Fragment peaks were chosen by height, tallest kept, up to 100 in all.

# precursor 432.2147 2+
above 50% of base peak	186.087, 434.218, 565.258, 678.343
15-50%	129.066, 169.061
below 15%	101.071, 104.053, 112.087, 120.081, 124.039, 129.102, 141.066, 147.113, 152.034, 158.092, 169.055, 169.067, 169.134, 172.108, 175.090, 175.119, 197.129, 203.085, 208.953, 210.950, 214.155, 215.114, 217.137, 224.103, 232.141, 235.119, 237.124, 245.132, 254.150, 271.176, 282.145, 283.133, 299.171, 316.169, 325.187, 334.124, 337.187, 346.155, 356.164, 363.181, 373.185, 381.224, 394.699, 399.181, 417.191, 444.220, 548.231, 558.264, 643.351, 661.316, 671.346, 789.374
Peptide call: GQIMAMGR - 99%
Error: -0.6 ppm
Backbone bonds with an ion: 6 of 7
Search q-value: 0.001
Identified fragments:
175.12 y1
232.14 y2
363.18 y3
434.22 y4
565.26 y5
283.13 y5^2+
678.34 y6
186.09 b2
299.17 b3
215.11 y2-NH3
346.16 y3-NH3
417.19 y4-NH3
548.23 y5-NH3
661.32 y6-NH3
789.37 y7-NH3
169.06 b2-NH3
282.15 b3-NH3
158.09 a2
271.18 a3
175.09 internal MA-CO
203.09 internal MA
217.14 internal IM-CO
245.13 internal IM
316.17 internal IMA
334.12 internal MAM
101.07 imm Q
104.05 imm M
112.09 imm R-NH3

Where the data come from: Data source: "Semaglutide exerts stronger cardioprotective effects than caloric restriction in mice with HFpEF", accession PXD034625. This one is from Mus musculus. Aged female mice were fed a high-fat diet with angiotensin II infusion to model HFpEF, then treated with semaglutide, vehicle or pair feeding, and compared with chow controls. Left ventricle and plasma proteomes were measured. Experimental condition: material: blood plasma. Proteins were proteolysed with trypsin. For these spectra the fragmentation method was HCD.